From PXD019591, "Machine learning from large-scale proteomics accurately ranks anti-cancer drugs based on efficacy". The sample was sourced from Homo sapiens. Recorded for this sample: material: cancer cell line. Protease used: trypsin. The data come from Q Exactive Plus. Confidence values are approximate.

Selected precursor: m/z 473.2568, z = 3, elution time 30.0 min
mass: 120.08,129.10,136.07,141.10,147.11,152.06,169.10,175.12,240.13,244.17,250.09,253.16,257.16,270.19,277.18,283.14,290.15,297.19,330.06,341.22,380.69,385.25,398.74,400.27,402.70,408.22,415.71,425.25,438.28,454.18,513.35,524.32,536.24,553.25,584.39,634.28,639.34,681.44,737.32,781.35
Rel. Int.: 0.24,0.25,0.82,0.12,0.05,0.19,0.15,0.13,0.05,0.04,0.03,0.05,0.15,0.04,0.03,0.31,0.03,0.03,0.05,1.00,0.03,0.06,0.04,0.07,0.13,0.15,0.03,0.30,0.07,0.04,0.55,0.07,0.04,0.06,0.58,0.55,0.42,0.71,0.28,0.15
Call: KQS(ph)VVDPALRPK
Estimated confidence: 99%
Other possibilities: none close
Mods: phosphorylation on S3 | Chemical formula: C59H105N18O20P | Theoretical neutral mass: 1416.7490 Da | Mass error: -0.3 ppm | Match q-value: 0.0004 | Protein match: Katanin-interacting protein (KATNIP, O60303) | Taxon: Homo sapiens | Measured neutral mass: 1416.749 Da
Matched peaks: 120.08 [b2-H2O^2] | 129.10 [y1-H2O] | 141.10 [PA-CO internal] | 147.11 [y1] | 169.10 [PA internal] | 240.13 [b2-NH3] | 244.17 [y2] | 257.16 [b2] | 270.19 [LR internal] | 341.22 [y6^2] | 398.74 [y7^2] | 400.27 [y3] | 425.25 [b4-H3PO4] | 438.28 [PALR internal] | 513.35 [y4] | 524.32 [b5-H3PO4] | 584.39 [y5] | 639.34 [b6-H3PO4] | 681.44 [y6] | 737.32 [b6]